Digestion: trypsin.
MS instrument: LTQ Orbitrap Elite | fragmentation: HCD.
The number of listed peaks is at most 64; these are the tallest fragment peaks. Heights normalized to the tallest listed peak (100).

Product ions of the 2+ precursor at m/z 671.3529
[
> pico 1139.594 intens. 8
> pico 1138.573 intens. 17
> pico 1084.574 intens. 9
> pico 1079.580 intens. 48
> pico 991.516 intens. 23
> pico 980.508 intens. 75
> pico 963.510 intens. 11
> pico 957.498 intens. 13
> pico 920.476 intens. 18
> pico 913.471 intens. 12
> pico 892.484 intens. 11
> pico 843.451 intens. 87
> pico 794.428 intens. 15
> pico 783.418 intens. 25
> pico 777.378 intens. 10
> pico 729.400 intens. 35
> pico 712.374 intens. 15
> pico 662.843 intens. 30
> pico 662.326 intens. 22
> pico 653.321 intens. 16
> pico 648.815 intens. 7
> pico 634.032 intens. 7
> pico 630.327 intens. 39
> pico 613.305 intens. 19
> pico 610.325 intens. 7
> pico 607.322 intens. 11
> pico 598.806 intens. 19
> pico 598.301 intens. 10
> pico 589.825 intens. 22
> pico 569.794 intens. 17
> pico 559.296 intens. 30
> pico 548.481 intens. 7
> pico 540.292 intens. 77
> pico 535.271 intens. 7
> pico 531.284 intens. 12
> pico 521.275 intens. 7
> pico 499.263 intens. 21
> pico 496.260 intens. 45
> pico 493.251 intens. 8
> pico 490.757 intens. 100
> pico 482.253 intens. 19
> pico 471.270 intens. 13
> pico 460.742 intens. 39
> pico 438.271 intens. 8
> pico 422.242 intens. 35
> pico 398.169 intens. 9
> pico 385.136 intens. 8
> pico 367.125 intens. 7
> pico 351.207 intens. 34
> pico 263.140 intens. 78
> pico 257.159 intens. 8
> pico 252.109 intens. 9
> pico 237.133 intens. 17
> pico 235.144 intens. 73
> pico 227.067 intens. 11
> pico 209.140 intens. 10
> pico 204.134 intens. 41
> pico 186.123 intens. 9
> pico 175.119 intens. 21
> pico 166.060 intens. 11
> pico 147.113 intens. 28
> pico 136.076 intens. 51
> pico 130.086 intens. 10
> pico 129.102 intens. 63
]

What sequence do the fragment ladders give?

Precursor m/z 671.3529, charge 2+, neutral mass 1340.691 Da.

Reading the y ions from the C-terminus, with water plus a proton (19.018) as the start:
y1 147.113: +128.095 = K
y2 204.134: +57.021 = G
y3 351.207: +147.073 = F
y4 422.242: +71.035 = A
y5 559.296: +137.054 = H
y6 630.327: +71.031 = A
y7 729.400: +99.073 = V
y8 843.451: +114.051 = N
y9 980.508: +137.057 = H
y10 1079.580: +99.072 = V
From the last y ion to the intact peptide (MH+): 262.12 = maybe V + Y; order not shown

b ladder as read from the N-terminus, with a proton (1.007) as the base:
b2 263.140: +262.133 = maybe V + Y; order not shown
b4 499.263: +236.123 = maybe H + V; order not shown
b5 613.305: +114.042 = N
b6 712.374: +99.069 = V
b7 783.418: +71.044 = A
b8 920.476: +137.058 = H
b9 991.516: +71.040 = A
b10 1138.573: +147.057 = F
Last b ion to MH+ minus water: 185.11 = maybe G + K; order not shown

Putting the steps together: [262.133]VHNVAHAFGK. This is not a full sequence.

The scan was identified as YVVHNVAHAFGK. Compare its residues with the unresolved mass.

262.133: YV, 262.132 by calculation
Whole peptide: calculated 1340.699 Da, measured 1340.691.

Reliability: highly likely
Fragment matches: 147.113 is y1; 204.134 is y2; 351.207 is y3; 422.242 is y4; 559.296 is y5; 630.327 is y6; 729.400 is y7; 843.451 is y8; 980.508 is y9; 490.757 is y9(2+); 1079.580 is y10; 540.292 is y10(2+); 589.825 is y11(2+); 263.140 is b2; 499.263 is b4; 613.305 is b5; 712.374 is b6; 783.418 is b7; 920.476 is b8; 460.742 is b8(2+); 991.516 is b9; 496.260 is b9(2+); 1138.573 is b10; 569.794 is b10(2+); 598.301 is b11(2+); 129.102 is y1-H2O; 130.086 is y1-NH3; 186.123 is y2-H2O; 235.144 is a2; 471.270 is a4; 892.484 is a8; 662.843 is precursor-NH3(2+); 209.140 is internal VH-CO; 237.133 is internal VH; 252.109 is internal HN; 136.076 is Imm-Y